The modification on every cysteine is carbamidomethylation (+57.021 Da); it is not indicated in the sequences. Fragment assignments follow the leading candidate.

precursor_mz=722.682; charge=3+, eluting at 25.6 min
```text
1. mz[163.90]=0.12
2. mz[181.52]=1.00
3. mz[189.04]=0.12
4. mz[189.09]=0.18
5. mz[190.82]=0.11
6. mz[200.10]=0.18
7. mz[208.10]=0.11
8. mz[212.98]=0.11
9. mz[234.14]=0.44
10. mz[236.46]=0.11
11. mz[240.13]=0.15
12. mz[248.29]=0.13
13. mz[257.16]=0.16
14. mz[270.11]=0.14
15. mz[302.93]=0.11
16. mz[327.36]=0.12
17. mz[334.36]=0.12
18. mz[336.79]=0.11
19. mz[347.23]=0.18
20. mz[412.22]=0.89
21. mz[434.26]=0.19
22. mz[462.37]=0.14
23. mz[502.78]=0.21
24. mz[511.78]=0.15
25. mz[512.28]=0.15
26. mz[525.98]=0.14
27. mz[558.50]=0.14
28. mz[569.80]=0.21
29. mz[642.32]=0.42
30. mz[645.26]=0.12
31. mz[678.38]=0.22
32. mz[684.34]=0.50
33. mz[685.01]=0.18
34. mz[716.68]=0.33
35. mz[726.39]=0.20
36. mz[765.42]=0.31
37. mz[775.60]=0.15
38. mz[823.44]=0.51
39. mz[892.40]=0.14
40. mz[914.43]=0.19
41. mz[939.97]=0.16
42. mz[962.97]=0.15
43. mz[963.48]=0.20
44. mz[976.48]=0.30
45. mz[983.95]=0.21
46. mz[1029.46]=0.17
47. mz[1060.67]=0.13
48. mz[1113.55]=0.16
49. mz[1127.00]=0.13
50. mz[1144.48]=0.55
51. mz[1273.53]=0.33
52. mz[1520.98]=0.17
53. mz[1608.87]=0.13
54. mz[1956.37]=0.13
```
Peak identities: 234.14 [y2+]; 347.23 [y3+]; 434.26 [y4+]; 678.38 [y6+]; 765.42 [y7+]; 511.78 [y9++]; 939.97 [y17++]; 684.34 [y19+++]; 914.43 [b9+]; 1029.46 [b10+]; 1144.48 [b11+]; 1273.53 [b12+]; 502.78 [y9-H2O++]; 270.11 [b3-H2O+]; 189.09 [a2+]; 716.68 [precursor-H2O+++]; 512.28 [y9++ isotope]
Assignment: DTASRPAQSDDEKSLMSLSK
Est. probability: 99%
Formula: C87H148N26O36S
Monoisotopic mass: 2165.0270 Da
Explained intensity: 36%
Cleavages seen: 11 of 19
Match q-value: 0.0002

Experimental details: The sample analysed here came from Chlamydomonas reinhardtii. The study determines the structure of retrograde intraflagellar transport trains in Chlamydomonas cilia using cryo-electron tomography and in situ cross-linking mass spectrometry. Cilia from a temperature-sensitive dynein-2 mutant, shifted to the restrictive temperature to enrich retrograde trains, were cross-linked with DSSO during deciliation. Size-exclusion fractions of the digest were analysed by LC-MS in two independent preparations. Digestion: trypsin. The instrument used was Orbitrap Eclipse.